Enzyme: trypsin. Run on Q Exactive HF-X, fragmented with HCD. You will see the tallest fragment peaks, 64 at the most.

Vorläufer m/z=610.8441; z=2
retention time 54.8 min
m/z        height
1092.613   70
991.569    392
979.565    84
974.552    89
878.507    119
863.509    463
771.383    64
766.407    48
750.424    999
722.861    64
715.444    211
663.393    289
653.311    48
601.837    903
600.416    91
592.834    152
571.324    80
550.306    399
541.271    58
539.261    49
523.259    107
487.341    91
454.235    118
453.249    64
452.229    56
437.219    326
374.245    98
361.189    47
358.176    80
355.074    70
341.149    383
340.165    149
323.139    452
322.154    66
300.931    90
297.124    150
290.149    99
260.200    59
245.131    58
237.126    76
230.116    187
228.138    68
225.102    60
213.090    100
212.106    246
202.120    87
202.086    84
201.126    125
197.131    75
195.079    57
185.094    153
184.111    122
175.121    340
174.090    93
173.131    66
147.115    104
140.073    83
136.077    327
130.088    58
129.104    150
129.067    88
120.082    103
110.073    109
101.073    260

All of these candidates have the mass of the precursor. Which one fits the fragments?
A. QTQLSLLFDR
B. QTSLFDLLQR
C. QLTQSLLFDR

Answer: A
Matched b and y ions per candidate: 11 for A, 4 for B and 7 for C.

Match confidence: high
Assignments: {"a1": 101.073, "Imm-F": 120.082, "internal-LS-CO": 173.131, "y1": 175.121, "internal-LS": 201.126, "a2": 202.120, "b2-H2O": 212.106, "b2-NH3": 213.090, "b2": 230.116, "y2": 290.149, "b3-H2O": 340.165, "b3-NH3": 341.149, "b3": 358.176, "y3": 437.219, "b4-H2O": 453.249, "b4-NH3": 454.235, "b5-NH3": 541.271, "y4": 550.306, "prec-H2O^2": 601.837, "y5": 663.393, "y6": 750.424, "y7": 863.509, "y8": 991.569, "y9": 1092.613}
Probably co-isolated: NSLSHNLSTYDLLNIK (3+), giving y1 147.115, b2 202.086, y2 260.200, y3 374.245, b5 539.261, y5 600.416, b6 653.311, y6 715.444, y7 878.507